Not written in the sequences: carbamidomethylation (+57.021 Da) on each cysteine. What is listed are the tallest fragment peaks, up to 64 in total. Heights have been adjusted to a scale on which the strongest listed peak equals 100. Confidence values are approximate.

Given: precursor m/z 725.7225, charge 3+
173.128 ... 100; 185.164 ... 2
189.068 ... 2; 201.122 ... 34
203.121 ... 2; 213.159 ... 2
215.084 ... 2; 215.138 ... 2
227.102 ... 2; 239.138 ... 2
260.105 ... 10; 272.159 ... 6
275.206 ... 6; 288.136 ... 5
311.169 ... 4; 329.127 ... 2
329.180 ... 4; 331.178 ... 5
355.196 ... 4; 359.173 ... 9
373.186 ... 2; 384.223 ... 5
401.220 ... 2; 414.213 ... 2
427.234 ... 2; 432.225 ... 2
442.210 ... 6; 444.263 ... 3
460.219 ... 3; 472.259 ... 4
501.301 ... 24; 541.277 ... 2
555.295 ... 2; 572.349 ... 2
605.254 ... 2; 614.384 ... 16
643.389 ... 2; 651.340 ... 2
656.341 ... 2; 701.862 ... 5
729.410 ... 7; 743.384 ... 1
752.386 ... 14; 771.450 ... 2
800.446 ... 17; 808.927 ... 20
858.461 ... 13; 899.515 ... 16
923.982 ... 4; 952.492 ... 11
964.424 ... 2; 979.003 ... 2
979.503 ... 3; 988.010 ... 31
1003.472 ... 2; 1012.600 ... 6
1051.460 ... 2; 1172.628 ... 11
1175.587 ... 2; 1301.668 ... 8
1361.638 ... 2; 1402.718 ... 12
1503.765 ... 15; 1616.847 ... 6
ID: SIAGMVLTTECIVADLPEKK
Probability: 0.90
Molecular formula: C94H163N23O31S2 | Theoretical neutral mass: 2174.1327 Da | Precursor error: +6.0 ppm | Bond coverage: 16 of 19 | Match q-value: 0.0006 | Cleavage: one end was not made by the enzyme | Order not shown by the fragments: S1-I2, P17-E18
Ions assigned: 173.13 -> a2, 185.16 -> internal-VL-28, 189.07 -> internal-GM, 201.12 -> b2, 213.16 -> internal-VL, 215.14 -> internal-LT, 227.10 -> internal-PE, 260.11 -> internal-AGM, 272.16 -> b3, 275.21 -> y2, 288.14 -> internal-GMV, 311.17 -> b4-18, 329.18 -> b4, 355.20 -> internal-PEK, 359.17 -> internal-AGMV, 373.19 -> internal-CIV, 401.22 -> internal-GMVL, 432.23 -> a5, 442.21 -> b5-18, 460.22 -> b5, 501.30 -> y4, 541.28 -> b6-18, 614.38 -> y5, 651.34 -> y11(2+), 701.86 -> y12(2+), 729.41 -> y6, 743.38 -> y13-18(2+), 752.39 -> y13(2+), 800.45 -> y7, 808.93 -> y14(2+), 858.46 -> y15(2+), 899.52 -> y8, 923.98 -> y16(2+), 952.49 -> y17(2+), 979.00 -> y18-18(2+), 979.50 -> y18-17(2+), 988.01 -> y18(2+), 1012.60 -> y9, 1172.63 -> y10, 1301.67 -> y11, 1402.72 -> y12, 1503.77 -> y13, 1616.85 -> y14

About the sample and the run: Sample conditions: organism: Synechococcus; treatment: cyanophage infection. Proteins were subjected to digestion with trypsin. MS2 spectra: HCD, acquired on Q Exactive.